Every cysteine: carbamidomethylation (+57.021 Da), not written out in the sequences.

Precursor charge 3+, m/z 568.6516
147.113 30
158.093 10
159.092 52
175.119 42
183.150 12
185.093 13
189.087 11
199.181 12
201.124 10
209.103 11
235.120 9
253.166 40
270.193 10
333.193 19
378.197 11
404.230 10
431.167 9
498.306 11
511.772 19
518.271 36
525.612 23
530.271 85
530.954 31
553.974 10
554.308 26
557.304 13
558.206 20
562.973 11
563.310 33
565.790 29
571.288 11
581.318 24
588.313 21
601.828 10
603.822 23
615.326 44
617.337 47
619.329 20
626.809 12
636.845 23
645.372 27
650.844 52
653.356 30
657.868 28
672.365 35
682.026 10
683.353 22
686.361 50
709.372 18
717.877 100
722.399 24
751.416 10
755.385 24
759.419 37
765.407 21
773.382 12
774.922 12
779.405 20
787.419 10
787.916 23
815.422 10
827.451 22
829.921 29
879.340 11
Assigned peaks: 175.119 (y1), 653.356 (y11^2), 717.877 (y12^2), 530.954 (y13^3), 270.193 (b2), 686.361 (b5), 588.313 (b9^2), 636.845 (b10^2), 672.365 (b11^2), 765.407 (b13^2), 158.093 (y1-NH3), 787.419 (y13-NH3^2), 253.166 (b2-NH3), 562.973 (precursor-NH3^3), 159.092 (W immonium)
Rank 1: LRETWYGRLPAVSR (prob. 0.99)
Molecular formula: C77H122N24O20; Calculated mass: 1702.9267 Da; Error: +3.7 ppm; Species: Mus musculus; Observed mass: 1702.933 Da; Order not fixed by the main ion series: T4-W5, Y6-L9, V12-S13

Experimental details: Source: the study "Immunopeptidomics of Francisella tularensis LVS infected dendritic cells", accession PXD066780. Measurement was carried out with no protease digestion. Measurements were performed with Q Exactive as the instrument.